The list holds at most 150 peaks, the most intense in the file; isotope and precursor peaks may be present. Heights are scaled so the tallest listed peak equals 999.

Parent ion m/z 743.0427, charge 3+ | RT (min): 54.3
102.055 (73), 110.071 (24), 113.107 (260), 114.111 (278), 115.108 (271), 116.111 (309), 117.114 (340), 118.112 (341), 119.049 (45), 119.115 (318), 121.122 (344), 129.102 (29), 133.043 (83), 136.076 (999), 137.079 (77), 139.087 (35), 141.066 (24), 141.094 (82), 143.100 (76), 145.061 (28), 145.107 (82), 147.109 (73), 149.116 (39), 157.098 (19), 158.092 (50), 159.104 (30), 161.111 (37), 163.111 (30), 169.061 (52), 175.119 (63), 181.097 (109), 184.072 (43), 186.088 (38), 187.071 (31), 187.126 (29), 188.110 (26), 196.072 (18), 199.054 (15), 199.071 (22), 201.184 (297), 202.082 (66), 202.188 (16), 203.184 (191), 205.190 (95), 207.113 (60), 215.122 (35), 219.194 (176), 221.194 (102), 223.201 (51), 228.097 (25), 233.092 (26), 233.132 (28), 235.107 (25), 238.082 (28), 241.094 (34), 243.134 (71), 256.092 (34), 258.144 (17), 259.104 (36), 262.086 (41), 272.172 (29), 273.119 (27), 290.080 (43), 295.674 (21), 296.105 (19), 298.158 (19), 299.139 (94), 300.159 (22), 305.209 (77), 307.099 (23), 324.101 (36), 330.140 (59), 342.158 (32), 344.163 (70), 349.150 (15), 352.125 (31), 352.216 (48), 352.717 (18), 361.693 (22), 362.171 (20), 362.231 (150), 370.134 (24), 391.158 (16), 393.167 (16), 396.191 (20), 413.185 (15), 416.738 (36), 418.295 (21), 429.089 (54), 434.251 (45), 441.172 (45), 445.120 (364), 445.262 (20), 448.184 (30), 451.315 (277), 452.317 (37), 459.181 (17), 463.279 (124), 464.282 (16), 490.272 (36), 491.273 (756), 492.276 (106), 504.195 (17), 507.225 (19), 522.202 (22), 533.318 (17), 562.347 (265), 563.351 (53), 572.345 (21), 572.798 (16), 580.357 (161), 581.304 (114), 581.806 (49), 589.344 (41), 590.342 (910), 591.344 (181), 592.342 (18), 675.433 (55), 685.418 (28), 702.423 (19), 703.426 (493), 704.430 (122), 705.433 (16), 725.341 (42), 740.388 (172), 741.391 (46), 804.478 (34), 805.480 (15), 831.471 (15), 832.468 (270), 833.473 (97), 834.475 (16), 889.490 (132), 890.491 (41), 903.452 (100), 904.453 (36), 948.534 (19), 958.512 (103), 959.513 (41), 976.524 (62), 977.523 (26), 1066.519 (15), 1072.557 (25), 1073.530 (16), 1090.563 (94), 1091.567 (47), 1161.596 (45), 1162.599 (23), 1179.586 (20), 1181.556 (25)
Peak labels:
- 102.055: imm E
- 113.107: reporter ion
- 114.111: reporter ion
- 115.108: reporter ion
- 116.111: reporter ion
- 117.114: reporter ion
- 118.112: reporter ion
- 119.115: reporter ion
- 121.122: reporter ion
- 133.043: imm C(cam)
- 136.076: imm Y
- 137.079: imm Y isotope
- 145.061: internal GS
- 158.092: internal NA-CO
- 169.061: internal EG-H2O
- 184.072: internal SN-H2O
- 186.088: internal NA
- 187.071: internal EG
- 202.082: internal SN
- 207.113: internal AY-CO
- 235.107: internal AY
- 241.094: internal GSN-H2O
- 243.134: internal LE
- 259.104: internal GSN
- 262.086: internal C[Carbamidomethyl]E-CO
- 273.119: internal SNA
- 290.080: internal C[Carbamidomethyl]E
- 296.105: internal YC[Carbamidomethyl]-CO
- 300.159: internal LEG
- 305.209: tag ion
- 324.101: internal YC[Carbamidomethyl]
- 330.140: internal GSNA
- 349.150: internal NAY
- 361.693: y(3)-H2O(2+)
- 362.231: b(1)
- 451.315: y(1)
- 452.317: y(1) isotope
- 463.279: a(2)
- 464.282: a(2) isotope
- 491.273: b(2)
- 492.276: b(2) isotope
- 562.347: a(3)
- 563.351: a(3) isotope
- 580.357: y(2)
- 590.342: b(3)
- 591.344: b(3) isotope
- 592.342: b(3) 2nd isotope
- 675.433: a(4)
- 685.418: b(4)-H2O
- 703.426: b(4)
- 704.430: b(4) isotope
- 705.433: b(4) 2nd isotope
- 740.388: y(3)
- 741.391: y(3) isotope
- 804.478: a(5)
- 805.480: a(5) isotope
- 832.468: b(5)
- 833.473: b(5) isotope
- 834.475: b(5) 2nd isotope
- 889.490: b(6)
- 890.491: b(6) isotope
- 903.452: y(4)
- 904.453: y(4) isotope
- 948.534: a(7)
- 958.512: b(7)-H2O
- 959.513: b(7)-H2O isotope
- 976.524: b(7)
- 977.523: b(7) isotope
- 1066.519: y(5)
- 1072.557: b(8)-H2O
- 1073.530: b(8)-NH3
- 1090.563: b(8)
- 1091.567: b(8) isotope
- 1161.596: b(9)
- 1162.599: b(9) isotope
Top candidate: [iTRAQ8plex]-GEVLEGSNAYYC[Carbamidomethyl]EK[iTRAQ8plex] 99%
Molecular formula: C83[13C]14H151N23[15N]2O32S
Matched intensity: 73%
Bonds covered: 13 of 13
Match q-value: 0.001
Precursor neutral mass: 2226.106 Da

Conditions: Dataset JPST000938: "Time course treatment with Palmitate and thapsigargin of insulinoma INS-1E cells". The origin of the sample is Rattus rattus. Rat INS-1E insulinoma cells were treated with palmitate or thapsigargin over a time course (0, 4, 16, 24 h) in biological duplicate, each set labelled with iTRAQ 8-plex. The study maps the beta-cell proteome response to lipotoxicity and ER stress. Recorded for this sample: material: INS-1E insulinoma cells; strain: INS-1E. Enzyme used for proteolysis: trypsin. Precursors were fragmented using HCD; instrument: LTQ Orbitrap Velos.